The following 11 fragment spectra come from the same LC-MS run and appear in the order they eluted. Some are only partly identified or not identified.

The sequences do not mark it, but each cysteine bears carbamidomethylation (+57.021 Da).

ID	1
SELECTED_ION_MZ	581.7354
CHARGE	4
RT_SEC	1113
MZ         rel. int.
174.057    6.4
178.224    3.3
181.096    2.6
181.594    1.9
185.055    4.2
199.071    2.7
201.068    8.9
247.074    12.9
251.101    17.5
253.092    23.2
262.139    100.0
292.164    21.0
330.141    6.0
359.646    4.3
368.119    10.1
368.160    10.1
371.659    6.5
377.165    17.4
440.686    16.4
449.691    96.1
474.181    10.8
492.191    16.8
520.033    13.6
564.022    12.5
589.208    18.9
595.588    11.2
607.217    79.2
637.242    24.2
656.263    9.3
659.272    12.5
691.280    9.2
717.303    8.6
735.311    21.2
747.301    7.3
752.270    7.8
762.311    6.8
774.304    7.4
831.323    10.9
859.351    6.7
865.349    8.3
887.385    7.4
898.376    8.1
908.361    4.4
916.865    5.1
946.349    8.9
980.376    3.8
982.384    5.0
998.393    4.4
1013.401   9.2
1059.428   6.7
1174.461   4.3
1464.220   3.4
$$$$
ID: none found

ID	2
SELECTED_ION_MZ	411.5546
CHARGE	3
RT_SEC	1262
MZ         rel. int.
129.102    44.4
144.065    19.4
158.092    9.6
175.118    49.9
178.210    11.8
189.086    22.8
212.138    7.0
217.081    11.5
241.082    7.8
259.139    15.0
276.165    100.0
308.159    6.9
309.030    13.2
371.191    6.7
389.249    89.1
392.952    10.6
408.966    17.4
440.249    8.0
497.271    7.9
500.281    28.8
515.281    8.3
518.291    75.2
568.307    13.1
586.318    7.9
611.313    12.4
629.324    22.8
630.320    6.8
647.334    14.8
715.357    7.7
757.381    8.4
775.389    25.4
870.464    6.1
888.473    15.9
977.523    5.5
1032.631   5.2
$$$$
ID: DTKLGAEEITR (prob. 0.99)
Taxon: Mycolicibacterium smegmatis
Fragment ions:
y1-NH3	158.092
y1	175.118
a2	189.086
b2	217.081
y2-NH3	259.139
y2	276.165
internal-LGAE	371.191
y3	389.249
b4-H2O	440.249
b5-H2O	497.271
y4-H2O	500.281
b5	515.281
y4	518.291
b6-H2O	568.307
b6	586.318
y5-H2O	629.324
y5	647.334
b7	715.357
y7-H2O	757.381
y7	775.389
y8-H2O	870.464
y8	888.473

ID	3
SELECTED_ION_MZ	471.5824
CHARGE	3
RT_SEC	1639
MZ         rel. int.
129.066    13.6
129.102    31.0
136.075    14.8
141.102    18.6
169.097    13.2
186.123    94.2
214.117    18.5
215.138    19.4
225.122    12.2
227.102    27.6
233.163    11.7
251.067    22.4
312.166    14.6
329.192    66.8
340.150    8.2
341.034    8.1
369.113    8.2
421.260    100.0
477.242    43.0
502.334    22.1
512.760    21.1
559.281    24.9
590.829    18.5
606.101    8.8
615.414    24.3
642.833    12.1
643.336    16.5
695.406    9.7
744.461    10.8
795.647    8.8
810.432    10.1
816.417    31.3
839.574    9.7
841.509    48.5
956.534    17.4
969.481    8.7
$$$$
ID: GAFLAHGSLTEPGR (prob. 0.90)
Taxon: Mycolicibacterium smegmatis
Fragment ions:
b2	129.066
y3-NH3	312.166
y3	329.192
y9^2	477.242
y10^2	512.760
y5	559.281
y12^2	642.833
y12^2 isotope	643.336
y8	816.417

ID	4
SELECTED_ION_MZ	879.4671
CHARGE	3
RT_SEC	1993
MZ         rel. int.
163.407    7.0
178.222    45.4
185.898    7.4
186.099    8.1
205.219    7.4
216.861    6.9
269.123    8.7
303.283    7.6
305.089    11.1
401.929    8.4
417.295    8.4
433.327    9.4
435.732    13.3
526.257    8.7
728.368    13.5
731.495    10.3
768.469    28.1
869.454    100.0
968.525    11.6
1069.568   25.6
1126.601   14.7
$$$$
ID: AVIRGSAINQDGASGGLTVPNGVAQQR (prob. 0.60); something unlisted (prob. 0.40)
Fragment ions:
internal-PNG	269.123
b8	768.469
y8	869.454
y9	968.525
y10	1069.568

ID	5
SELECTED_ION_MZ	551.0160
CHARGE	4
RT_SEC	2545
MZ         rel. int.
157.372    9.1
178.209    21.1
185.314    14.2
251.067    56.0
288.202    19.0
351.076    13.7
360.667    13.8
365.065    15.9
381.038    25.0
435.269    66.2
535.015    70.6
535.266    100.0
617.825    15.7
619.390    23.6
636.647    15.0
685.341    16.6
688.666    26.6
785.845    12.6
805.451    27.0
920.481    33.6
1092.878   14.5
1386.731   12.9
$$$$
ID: M(ox)FDRQSGEWKDGEALFLR (prob. 0.90)
Taxon: Mycolicibacterium smegmatis
Fragment ions:
y2	288.202
y3	435.269
precursor-CH4SO^4	535.015
precursor-CH4SO^4 isotope	535.266
y10^2	617.825
y5	619.390
y17^3	685.341
y7	805.451
y8	920.481

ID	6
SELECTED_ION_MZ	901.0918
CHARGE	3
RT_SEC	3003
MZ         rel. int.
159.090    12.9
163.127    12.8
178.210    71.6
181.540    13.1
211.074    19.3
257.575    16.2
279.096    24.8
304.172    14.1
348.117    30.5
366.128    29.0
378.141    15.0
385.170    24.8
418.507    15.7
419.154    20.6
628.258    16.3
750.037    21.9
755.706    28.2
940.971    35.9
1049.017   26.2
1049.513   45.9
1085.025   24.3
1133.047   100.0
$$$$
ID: YDSAPATDGSGTALGWTVAWKNNYR (prob. 0.60); something unlisted (prob. 0.40)
Fragment ions:
immonium W	159.090
b2	279.096
b3-H2O	348.117
b3	366.128
internal-PATD	385.170
b4-H2O	419.154
y17^2	940.971
y19^2	1049.017
y19^2 isotope	1049.513
y21^2	1133.047

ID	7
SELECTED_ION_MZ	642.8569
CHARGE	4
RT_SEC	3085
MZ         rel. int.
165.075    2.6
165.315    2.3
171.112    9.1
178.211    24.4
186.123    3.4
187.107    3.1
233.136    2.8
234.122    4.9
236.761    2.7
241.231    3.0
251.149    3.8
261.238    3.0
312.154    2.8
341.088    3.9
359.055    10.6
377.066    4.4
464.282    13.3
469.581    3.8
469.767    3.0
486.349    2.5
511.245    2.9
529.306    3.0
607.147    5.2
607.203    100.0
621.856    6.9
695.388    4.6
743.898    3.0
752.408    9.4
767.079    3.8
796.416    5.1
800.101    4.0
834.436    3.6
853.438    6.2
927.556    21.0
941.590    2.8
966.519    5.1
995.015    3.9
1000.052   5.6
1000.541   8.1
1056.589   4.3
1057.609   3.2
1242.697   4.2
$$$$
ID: AVVDGKPADIVNFSVEPDVTRLVK (prob. 0.90)
Taxon: Mycolicibacterium smegmatis
Fragment ions:
b2	171.112
internal-PDV	312.154
y8^2	464.282
y11^2	621.856
y12^2	695.388
y13-NH3^2	743.898
y13^2	752.408
y21^3	767.079
y22^3	800.101
b9	853.438
y8	927.556
b10	966.519
y11	1242.697

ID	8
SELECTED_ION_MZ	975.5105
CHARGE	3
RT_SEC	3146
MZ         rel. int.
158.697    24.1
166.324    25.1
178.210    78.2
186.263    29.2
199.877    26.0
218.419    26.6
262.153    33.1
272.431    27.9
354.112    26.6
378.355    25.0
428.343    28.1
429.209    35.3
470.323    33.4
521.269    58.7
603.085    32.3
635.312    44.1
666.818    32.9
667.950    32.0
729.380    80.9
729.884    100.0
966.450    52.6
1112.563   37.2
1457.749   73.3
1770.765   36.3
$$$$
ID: NAGKTNAEALAAINQPPLAITTEPFESR (prob. 0.90)
Taxon: Mycolicibacterium smegmatis
Fragment ions:
y2	262.153
b9^2	429.209
b11^2	521.269
y5	635.312
y13^2	729.380
y13^2 isotope	729.884
y8	966.450
b12	1112.563
y13	1457.749

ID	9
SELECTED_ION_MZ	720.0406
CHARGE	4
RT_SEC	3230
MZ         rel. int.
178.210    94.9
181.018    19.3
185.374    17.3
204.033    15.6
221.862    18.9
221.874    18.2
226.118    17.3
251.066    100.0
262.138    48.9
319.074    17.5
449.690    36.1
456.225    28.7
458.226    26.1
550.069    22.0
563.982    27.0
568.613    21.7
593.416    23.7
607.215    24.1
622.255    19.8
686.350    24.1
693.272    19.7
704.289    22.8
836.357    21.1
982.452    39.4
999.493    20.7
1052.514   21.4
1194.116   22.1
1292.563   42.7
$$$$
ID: unassigned

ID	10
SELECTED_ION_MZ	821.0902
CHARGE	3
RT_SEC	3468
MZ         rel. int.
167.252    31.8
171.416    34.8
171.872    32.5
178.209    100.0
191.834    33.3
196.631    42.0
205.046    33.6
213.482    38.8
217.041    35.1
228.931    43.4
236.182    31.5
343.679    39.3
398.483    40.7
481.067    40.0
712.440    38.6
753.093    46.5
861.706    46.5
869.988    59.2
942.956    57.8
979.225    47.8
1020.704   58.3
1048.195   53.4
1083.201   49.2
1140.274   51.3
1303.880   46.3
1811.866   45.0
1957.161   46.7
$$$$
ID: unknown

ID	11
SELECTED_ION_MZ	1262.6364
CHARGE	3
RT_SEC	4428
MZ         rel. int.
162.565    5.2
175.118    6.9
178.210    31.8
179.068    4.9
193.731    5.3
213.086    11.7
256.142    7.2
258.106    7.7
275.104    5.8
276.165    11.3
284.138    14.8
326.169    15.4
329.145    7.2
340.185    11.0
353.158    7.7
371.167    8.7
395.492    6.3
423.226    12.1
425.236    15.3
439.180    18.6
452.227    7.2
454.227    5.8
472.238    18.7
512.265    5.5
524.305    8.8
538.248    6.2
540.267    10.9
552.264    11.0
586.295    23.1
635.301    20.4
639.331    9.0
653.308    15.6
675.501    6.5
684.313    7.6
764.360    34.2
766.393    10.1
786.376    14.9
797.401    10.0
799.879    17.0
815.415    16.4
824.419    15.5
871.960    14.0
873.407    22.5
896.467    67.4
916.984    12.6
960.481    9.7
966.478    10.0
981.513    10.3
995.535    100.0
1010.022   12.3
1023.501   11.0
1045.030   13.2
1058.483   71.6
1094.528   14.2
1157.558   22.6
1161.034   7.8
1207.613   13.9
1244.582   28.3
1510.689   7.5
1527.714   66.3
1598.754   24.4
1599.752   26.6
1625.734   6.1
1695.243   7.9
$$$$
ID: KEVDPDLVVPDPELTLAEGAVAPWSVGQSAEYFTR (prob. 0.99)
Taxon: Mycolicibacterium smegmatis
Fragment ions:
y1	175.118
internal-DP	213.086
internal-PW-CO	256.142
internal-AEG	258.106
y2	276.165
internal-PW	284.138
internal-PDL	326.169
internal-AEGA	329.145
b3-NH3	340.185
internal-PWS-H2O	353.158
internal-PWS	371.167
internal-PDLV	425.236
internal-PDPE	439.180
b4-H2O	454.227
b4	472.238
internal-PDLVV	524.305
b5-NH3	552.264
y4	586.295
internal-PDPELT	653.308
b6	684.313
y13^2	764.360
y6	786.376
b7	797.401
y14^2	799.879
b15-H2O^2	815.415
b15^2	824.419
b16-H2O^2	871.960
y7	873.407
b8	896.467
b9	995.535
b20^2	1045.030
y9	1058.483
y10	1157.558
b11	1207.613
y11	1244.582
y13-NH3	1510.689
y13	1527.714
y14	1598.754
y14 isotope	1599.752

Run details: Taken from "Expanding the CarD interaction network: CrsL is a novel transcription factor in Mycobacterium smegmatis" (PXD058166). Sampled organism(s): Mycolicibacterium smegmatis. Conditions of this sample: material: cells; genotype: wild type (untagged); time: exponential phase (6 h); medium: Middlebrook 7H9 with 0.2% glycerol and 0.05% Tween 80; extract: anti-FLAG immunoprecipitation eluate. Peptides were produced with trypsin as the protease. How were the spectra acquired? On Orbitrap Fusion Lumos, using HCD.